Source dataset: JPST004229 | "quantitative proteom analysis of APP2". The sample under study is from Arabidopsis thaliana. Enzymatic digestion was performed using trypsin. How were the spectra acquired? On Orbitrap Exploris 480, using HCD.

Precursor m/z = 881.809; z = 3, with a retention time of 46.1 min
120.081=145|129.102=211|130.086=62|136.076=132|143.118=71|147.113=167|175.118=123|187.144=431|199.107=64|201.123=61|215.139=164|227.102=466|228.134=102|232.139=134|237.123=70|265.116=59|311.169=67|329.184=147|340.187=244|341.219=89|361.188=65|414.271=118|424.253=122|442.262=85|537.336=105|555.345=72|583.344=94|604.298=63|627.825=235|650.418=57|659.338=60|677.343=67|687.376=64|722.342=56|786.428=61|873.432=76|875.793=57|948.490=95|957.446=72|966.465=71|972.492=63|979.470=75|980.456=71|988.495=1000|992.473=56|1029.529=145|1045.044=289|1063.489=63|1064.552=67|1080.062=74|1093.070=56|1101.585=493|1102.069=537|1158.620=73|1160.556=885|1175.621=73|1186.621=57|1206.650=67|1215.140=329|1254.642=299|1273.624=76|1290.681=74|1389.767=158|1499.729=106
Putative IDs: unidentified
Precursor neutral mass: 2642.405 Da